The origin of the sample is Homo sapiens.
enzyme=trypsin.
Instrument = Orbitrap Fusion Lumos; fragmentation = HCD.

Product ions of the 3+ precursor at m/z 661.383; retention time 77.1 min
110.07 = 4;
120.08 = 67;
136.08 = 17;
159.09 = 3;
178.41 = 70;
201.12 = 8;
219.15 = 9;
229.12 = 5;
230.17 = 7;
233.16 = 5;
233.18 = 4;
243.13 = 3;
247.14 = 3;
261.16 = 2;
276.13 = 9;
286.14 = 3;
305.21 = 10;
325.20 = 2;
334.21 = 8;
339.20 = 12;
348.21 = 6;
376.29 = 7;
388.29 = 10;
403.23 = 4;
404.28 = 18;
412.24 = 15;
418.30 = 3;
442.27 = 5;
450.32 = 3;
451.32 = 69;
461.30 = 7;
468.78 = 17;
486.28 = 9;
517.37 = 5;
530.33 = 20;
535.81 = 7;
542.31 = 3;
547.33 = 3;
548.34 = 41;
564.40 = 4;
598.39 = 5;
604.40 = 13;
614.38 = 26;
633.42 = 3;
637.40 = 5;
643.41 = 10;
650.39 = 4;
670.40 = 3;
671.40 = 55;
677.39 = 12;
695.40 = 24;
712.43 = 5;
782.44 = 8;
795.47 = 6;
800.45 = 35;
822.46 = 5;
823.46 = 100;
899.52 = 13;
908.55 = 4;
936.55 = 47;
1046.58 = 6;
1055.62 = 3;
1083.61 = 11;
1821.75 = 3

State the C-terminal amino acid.
K, that is, lysine.

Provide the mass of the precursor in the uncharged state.
1981.127 Da, found by subtracting 1.00728 from the m/z and multiplying the difference by 3.

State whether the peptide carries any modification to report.
Yes, specifically a TMTpro tag on the N-terminus and a TMTpro tag on K12.

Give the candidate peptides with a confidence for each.
[+304.2071]-VGSFQLFVEGYK[+304.2071]
Estimated probability: 99%

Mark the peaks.
y1 = 451.32, y2 = 614.38, y3 = 671.40, y4 = 800.45, y5 = 899.52, y6 = 1046.58, b1 = 404.28, b2 = 461.30, b3 = 548.34, b4 = 695.40, b5 = 823.46, b6 = 936.55, b7 = 1083.61, y4-H2O = 782.44, b3-H2O = 530.33, b4-H2O = 677.39, a1 = 376.29, a5 = 795.47, a6 = 908.55, a7 = 1055.62, int. VE-CO = 201.12, int. FV-CO = 219.15, int. VE = 229.12, int. LF-CO = 233.16, int. FV = 247.14, int. LF = 261.16, int. FQ = 276.13, int. VEG = 286.14, F immonium = 120.08, Y immonium = 136.08, tag ion = 305.21

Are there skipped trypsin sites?
Count: 0.

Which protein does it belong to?
Phosphatidylinositol 4-kinase type 2-alpha (PI4K2A, Q9BTU6), residues 257 to 268.

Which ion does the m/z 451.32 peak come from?
m/z 451.32 is assigned as y1, that is, the last residue (K), charge 1+.